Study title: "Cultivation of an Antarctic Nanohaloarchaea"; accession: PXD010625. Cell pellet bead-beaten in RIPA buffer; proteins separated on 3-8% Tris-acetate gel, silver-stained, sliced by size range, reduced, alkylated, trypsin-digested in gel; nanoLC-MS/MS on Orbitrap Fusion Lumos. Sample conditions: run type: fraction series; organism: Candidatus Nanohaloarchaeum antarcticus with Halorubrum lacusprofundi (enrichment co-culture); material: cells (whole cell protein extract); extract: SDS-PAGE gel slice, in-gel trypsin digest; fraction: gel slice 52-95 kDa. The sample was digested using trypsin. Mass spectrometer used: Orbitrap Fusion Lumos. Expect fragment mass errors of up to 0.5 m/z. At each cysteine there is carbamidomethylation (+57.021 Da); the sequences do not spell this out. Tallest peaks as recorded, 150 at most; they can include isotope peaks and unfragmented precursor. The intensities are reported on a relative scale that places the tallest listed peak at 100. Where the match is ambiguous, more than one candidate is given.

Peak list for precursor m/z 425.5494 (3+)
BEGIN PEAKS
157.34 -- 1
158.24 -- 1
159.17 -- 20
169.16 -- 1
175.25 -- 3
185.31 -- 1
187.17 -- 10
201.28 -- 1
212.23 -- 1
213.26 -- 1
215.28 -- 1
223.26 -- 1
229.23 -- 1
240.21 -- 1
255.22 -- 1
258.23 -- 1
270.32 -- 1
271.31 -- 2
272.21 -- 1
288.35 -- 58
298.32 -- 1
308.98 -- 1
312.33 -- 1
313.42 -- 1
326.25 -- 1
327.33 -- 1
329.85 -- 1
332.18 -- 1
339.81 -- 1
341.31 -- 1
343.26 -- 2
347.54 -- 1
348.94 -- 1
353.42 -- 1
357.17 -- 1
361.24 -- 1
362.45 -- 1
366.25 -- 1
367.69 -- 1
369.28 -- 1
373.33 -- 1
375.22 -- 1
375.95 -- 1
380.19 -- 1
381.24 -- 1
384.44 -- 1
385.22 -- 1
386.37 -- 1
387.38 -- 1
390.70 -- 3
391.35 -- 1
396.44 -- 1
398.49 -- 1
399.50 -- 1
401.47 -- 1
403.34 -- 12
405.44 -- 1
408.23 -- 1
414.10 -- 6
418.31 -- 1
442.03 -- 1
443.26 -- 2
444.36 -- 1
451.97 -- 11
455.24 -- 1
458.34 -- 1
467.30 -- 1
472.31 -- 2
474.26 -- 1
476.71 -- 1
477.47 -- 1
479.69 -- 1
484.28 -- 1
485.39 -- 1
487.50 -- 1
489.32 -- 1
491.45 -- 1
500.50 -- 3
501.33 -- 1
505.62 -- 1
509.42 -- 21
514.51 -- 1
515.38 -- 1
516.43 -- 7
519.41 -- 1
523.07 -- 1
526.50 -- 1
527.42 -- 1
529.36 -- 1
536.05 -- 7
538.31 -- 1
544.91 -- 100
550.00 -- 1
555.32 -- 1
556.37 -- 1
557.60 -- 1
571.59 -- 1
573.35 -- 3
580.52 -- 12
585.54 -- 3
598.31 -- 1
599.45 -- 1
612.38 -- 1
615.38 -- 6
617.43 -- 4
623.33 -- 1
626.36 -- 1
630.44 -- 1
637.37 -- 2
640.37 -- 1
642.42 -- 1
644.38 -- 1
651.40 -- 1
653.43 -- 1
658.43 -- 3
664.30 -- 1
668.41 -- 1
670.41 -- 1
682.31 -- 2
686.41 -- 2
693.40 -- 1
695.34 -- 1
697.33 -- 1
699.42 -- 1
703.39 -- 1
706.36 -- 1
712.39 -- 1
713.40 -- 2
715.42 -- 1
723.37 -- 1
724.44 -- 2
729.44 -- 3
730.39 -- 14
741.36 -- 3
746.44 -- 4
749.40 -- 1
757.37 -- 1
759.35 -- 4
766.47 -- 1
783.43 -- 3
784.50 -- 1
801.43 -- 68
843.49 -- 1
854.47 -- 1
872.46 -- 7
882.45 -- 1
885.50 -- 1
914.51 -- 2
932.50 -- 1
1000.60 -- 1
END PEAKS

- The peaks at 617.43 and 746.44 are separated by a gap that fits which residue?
  The gap comes to 129.01. The residue that fits is glutamate (E), residue mass 129.04.

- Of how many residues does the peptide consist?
  Its length is 11 residues.

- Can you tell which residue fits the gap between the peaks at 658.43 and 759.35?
  The difference is 100.92, which corresponds to threonine (T), residue mass 101.05.

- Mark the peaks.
  175.25 [y1]; 288.35 [y2]; 403.34 [y3]; 516.43 [y4]; 617.43 [y5]; 746.44 [y6]; 451.97 [y7^2+]; 509.42 [y8^2+]; 544.91 [y9^2+]; 580.52 [y10^2+]; 187.17 [b2]; 658.43 [b6]; 759.35 [b7]; 872.46 [b8]; 271.31 [y2-NH3]; 729.44 [y6-NH3]; 500.50 [y8-H2O^2+]; 536.05 [y9-H2O^2+]; 741.36 [b7-H2O]; 159.17 [a2]

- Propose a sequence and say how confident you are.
  DAADRETLDLR, near certain, 99%

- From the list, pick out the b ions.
  b2, b6, b7 and b8.